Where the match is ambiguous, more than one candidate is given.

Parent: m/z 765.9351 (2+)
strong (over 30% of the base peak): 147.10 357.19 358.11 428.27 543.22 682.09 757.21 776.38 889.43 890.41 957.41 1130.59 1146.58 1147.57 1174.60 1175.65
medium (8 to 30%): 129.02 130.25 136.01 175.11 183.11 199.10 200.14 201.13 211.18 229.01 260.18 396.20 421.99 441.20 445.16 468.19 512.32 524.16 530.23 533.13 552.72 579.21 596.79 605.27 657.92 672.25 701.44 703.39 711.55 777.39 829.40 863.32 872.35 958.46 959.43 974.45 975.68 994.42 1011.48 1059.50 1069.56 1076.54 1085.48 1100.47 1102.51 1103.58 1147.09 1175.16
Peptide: RQQAYELITAPLK (firm)
Species: Trichodesmium erythraeum
Neutral mass: 1529.856 Da
Peak identities:
129.02,a1 or y1-H2O
136.01,imm(Y)
147.10,y1
260.18,y2
357.19,y3
358.11,y3 isotope
396.20,b3-NH3
428.27,y4
512.32,y5-NH3
757.21,precursor-H2O++
776.38,b6
777.39,b6 isotope
872.35,b7-NH3
889.43,b7
890.41,b7 isotope
1085.48,b9-H2O
1103.58,b9
1174.60,b10

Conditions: This one is from Trichodesmium erythraeum IMS101. Recorded for this sample: strain: IMS101. Protein digestion was performed with trypsin. The instrument used was Orbitrap Fusion. MS2 resolution: low (0.5 m/z tolerance).